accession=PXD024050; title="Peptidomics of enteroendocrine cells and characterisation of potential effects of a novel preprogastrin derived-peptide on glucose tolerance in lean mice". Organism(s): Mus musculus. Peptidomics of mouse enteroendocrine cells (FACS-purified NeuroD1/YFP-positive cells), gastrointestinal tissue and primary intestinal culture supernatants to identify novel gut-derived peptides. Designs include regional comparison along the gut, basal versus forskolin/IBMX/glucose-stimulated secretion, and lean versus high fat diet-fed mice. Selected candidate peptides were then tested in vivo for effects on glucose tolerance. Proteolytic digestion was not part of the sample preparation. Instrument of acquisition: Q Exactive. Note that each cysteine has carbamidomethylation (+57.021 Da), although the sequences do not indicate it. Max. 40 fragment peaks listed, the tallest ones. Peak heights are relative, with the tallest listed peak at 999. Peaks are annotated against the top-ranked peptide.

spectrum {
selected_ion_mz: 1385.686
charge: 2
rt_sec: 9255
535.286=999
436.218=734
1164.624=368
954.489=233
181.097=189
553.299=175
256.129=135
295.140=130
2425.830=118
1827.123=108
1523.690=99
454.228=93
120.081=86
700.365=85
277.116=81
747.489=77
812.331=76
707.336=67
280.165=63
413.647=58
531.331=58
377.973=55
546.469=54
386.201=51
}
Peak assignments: 954.489 is y8, 1164.624 is y10, 256.129 is b2, 454.228 is b4, 553.299 is b5, 700.365 is b6, 436.218 is b4-H2O, 535.286 is b5-H2O, 277.116 is int(FE), 707.336 is int(PTVFFD), 120.081 is imm. F
Hits:
1. (ac)-VNPTVFFDITADDEPLGRVSFELF | 90%
Monoisotopic mass: 2769.3538 Da
Matched intensity: 73%
Cleavages seen: 6 of 23
Species: Mus musculus
Observed mass: 2769.357 Da
Order not shown by the fragments: V1-N2, P3-T4, F7-E14, P15-L16, G17-F24